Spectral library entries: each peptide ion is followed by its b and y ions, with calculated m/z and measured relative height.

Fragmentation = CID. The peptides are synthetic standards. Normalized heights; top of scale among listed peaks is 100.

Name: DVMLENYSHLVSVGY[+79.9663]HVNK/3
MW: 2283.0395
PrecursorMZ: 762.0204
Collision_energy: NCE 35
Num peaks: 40
261.156 1 y2
346.143 15 b3
360.224 3 y3
370.660 1 y5^2+
399.171 3 y6^2+
448.705 8 y7^2+
459.227 8 b4
492.221 12 y8^2+
497.283 3 y4
545.237 6 b9^2+
588.270 9 b5
598.297 4 y10^2+
601.779 5 b10^2+
651.313 6 b11^2+
666.827 4 y11^2+
694.829 10 b12^2+
702.313 4 b6
710.343 14 y12^2+
740.313 12 y5
744.364 29 b13^2+
791.874 10 y13^2+
797.334 38 y6
848.896 41 y14^2+
865.376 3 b7
894.389 1 b15^2+
896.403 12 y7
913.417 65 y15^2+
952.408 9 b8
962.919 3 b16^2+
969.959 95 y16^2+
983.435 41 y8
1012.453 9 b17^2+
1035.479 100 y17^2+
1069.474 6 b18^2+
1082.503 3 y9
1089.467 6 b9
1195.587 1 y10
1202.551 13 b10
1301.620 8 b11
1388.651 4 b12

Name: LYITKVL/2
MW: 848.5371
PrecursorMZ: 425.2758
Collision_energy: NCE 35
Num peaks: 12
132.102 2 y1
231.170 1 y2
277.155 49 b2
359.265 5 y3
368.734 3 y6^2+
390.239 8 b3
460.313 19 y4
491.286 2 b4
573.397 100 y5
619.381 2 b5
718.450 9 b6
736.460 5 y6

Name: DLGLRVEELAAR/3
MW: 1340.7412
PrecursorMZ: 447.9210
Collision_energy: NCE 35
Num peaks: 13
229.118 10 b2
246.156 2 y2
286.140 1 b3
317.193 5 y3
392.222 2 b7^2+
399.224 1 b4
430.277 3 y4
472.270 3 y8^2+
513.285 2 b9^2+
528.812 2 y9^2+
548.803 2 b10^2+
557.322 100 y10^2+
559.320 4 y5

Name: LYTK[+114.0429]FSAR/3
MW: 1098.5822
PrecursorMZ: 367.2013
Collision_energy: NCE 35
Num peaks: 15
167.098 4 y3^2+
175.119 1 y1
240.632 11 y4^2+
246.156 12 y2
277.155 26 b2
310.674 27 b4^2+
333.188 44 y3
378.202 4 b3
384.208 12 b5^2+
412.225 100 y6^2+
427.724 4 b6^2+
463.243 3 b7^2+
480.257 34 y4
493.756 36 y7^2+
620.340 3 b4

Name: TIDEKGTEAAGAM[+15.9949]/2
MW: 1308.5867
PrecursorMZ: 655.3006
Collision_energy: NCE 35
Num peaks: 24
215.139 3 b2
237.090 11 y2
294.112 37 y3
330.166 3 b3
365.149 31 y4
373.190 1 b7^2+
436.186 34 y5
459.209 10 b4
537.259 9 b11^2+
548.235 13 y11^2+
565.229 20 y6
572.778 9 b12^2+
587.304 18 b5
644.325 2 b6
723.298 22 y8
745.373 20 b7
851.393 12 y9
874.415 44 b8
945.452 59 b9
980.435 11 y10
1016.490 100 b10
1073.511 24 b11
1095.462 21 y11
1144.548 75 b12

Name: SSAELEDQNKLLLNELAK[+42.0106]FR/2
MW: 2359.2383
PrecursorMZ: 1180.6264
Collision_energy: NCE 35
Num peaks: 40
375.151 2 b4
488.235 4 b5
492.293 14 y3
563.330 17 y4
617.278 3 b6
676.414 22 y5
693.927 3 y11^2+
732.305 8 b7
750.948 2 y12^2+
805.457 19 y6
814.978 9 y13^2+
842.923 3 b15^2+
860.363 6 b8
872.491 19 y14^2+
919.500 72 y7
934.984 2 b17^2+
937.013 11 y15^2+
974.406 8 b9
993.555 35 y16^2+
1020.036 1 b18^2+
1032.584 84 y8
1058.076 4 y17^2+
1093.594 16 y18^2+
1102.501 6 b10
1137.110 4 y19^2+
1145.668 100 y9
1215.585 27 b11
1258.752 72 y10
1328.669 24 b12
1386.847 26 y11
1441.753 15 b13
1500.890 26 y12
1555.796 5 b14
1628.948 27 y13
1684.839 5 b15
1743.975 13 y14
1797.923 4 b16
1868.960 4 b17
1873.018 7 y15
1986.102 1 y16

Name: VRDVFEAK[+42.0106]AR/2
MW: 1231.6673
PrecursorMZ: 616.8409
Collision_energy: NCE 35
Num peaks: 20
175.119 3 y1
246.156 4 y2
256.177 19 b2
371.204 43 b3
382.208 3 y6^2+
409.214 2 b7^2+
416.262 8 y3
470.272 21 b4
487.299 96 y4
489.256 1 y8^2+
494.267 2 b8^2+
529.785 2 b9^2+
567.307 10 y9^2+
746.383 70 b6
763.410 52 y6
817.420 18 b7
862.478 63 y7
977.505 100 y8
987.526 34 b8
1058.563 30 b9

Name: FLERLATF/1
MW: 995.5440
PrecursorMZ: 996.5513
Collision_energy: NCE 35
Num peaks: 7
390.202 3 b3
546.303 32 b4
607.356 73 y5
659.388 11 b5
730.425 21 b6
831.472 38 b7
849.483 100 y7